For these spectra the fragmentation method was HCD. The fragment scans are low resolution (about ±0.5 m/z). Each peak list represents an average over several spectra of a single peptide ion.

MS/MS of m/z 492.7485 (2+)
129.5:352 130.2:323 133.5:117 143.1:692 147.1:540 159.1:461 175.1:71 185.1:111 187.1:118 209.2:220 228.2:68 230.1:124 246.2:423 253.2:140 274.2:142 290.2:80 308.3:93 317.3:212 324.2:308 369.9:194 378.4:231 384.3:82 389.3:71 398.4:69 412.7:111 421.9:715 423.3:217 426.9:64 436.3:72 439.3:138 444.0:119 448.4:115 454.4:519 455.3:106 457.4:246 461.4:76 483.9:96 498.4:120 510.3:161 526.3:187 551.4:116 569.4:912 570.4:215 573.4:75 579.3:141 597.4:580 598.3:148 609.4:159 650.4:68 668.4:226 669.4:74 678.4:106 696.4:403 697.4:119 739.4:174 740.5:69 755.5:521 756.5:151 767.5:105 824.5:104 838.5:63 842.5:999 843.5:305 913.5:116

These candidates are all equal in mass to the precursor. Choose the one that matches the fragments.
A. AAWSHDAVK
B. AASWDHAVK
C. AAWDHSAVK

B, peptide AASWDHAVK. The matched b and y ions number 13 for A, 17 for B and 13 for C.

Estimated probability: 99%
Ion assignments:
| m/z | ion |
|---|---|
| 147.1 | y1 |
| 246.2 | y2 |
| 317.3 | y3 |
| 454.4 | y4 |
| 569.4 | y5 |
| 755.5 | y6 |
| 378.4 | y6 2+ |
| 842.5 | y7 |
| 421.9 | y7 2+ |
| 913.5 | y8 |
| 457.4 | y8 2+ |
| 143.1 | b2 |
| 230.1 | b3 |
| 668.4 | b6 |
| 739.4 | b7 |
| 838.5 | b8 |
| 130.2 | y1-NH3 |
| 228.2 | y2-H2O |
| 436.3 | y4-H2O |
| 551.4 | y5-H2O |
| 824.5 | y7-H2O |
| 398.4 | b4-H2O |
| 650.4 | b6-H2O |
| 483.9 | prec-H2O 2+ |
| 159.1 | immonium W |
| 455.3 | y4 M+1 |
| 570.4 | y5 M+1 |
| 669.4 | b6 M+1 |
| 740.5 | b7 M+1 |
| 756.5 | y6 M+1 |
| 843.5 | y7 M+1 |